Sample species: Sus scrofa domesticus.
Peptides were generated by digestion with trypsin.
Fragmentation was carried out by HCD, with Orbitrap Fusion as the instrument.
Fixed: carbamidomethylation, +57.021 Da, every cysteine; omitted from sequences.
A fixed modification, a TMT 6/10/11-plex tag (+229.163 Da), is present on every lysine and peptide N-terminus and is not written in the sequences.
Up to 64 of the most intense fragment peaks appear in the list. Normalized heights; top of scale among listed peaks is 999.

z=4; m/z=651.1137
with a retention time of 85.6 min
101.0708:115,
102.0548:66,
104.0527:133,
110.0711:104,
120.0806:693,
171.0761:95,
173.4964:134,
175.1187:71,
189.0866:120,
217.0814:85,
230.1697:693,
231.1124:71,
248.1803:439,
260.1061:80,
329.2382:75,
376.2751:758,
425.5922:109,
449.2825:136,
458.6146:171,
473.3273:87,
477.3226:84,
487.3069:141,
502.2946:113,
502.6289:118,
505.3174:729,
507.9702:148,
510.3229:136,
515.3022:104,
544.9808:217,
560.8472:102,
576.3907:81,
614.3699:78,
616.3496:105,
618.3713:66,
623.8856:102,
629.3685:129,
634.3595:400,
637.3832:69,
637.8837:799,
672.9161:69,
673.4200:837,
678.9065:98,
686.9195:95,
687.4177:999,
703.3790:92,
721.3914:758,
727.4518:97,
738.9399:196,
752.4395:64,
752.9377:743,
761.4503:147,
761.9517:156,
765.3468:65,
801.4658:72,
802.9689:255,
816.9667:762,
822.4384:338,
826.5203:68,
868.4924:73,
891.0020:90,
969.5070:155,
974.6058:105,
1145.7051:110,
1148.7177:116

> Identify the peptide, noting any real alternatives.
RKFETPGVMQFTSEEK
Match probability: 99%
Runners-up: none found

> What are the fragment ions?
101.0708 -> immonium Q, 102.0548 -> immonium E, 104.0527 -> immonium M, 120.0806 -> immonium F, 171.0761 -> internal TS-H2O, 189.0866 -> internal TS, 217.0814 -> internal SE, 230.1697 -> tag ion, 260.1061 -> internal MQ, 376.2751 -> y1, 425.5922 -> b7(3+), 458.6146 -> b8(3+), 487.3069 -> y2-H2O, 502.2946 -> b9(3+), 502.6289 -> b9(3+) iso1, 505.3174 -> y2, 510.3229 -> b4(2+), 544.9808 -> b10(3+), 560.8472 -> b5(2+), 616.3496 -> y3-H2O, 629.3685 -> b7-NH3(2+), 634.3595 -> y3, 637.8837 -> b7(2+), 678.9065 -> b8-NH3(2+), 687.4177 -> b8(2+), 703.3790 -> y4-H2O, 721.3914 -> y4, 752.9377 -> b9(2+), 816.9667 -> b10(2+), 822.4384 -> y5, 969.5070 -> y6

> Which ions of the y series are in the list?
y1, y2, y3, y4, y5 and y6.

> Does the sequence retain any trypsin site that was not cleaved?
Yes, 2; the enzyme did not cut after R1 and K2.

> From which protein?
2-oxoglutarate dehydrogenase complex component E1 (A0A480IZC4), residues 251 to 266 (other genes whose proteins hold it: 3).

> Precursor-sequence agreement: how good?
The theoretical value, m/z 651.1133, yields a relative error of +0.6 ppm.